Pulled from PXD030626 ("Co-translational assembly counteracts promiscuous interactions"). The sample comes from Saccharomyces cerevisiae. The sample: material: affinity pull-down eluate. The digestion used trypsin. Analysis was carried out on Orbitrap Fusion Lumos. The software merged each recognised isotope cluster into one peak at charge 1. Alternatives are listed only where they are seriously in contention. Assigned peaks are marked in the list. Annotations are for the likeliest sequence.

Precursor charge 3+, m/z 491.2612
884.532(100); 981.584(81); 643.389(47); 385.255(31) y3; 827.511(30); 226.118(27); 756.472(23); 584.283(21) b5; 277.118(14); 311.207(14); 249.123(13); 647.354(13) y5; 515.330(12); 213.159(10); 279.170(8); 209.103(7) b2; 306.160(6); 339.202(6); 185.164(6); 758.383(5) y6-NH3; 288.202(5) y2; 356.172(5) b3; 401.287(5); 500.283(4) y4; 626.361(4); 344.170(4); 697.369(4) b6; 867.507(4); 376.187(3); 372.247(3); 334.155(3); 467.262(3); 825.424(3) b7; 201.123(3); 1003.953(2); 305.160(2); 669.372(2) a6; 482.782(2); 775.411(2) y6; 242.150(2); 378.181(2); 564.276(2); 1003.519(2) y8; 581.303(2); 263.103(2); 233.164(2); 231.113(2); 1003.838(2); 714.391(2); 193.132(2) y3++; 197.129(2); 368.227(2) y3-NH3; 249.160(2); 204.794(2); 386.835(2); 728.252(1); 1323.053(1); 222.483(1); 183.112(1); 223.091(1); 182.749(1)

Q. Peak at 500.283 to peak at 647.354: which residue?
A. A difference of 147.071 is observed; it matches phenylalanine (F), residue mass 147.068.

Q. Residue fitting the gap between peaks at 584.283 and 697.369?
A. Between the peaks lies a gap of 113.086, matching leucine or isoleucine (L/I), for which the residue mass is 113.084.

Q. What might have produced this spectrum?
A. AHFIDLQFDPLR
Estimated confidence: very high, 99%
Alternatives: none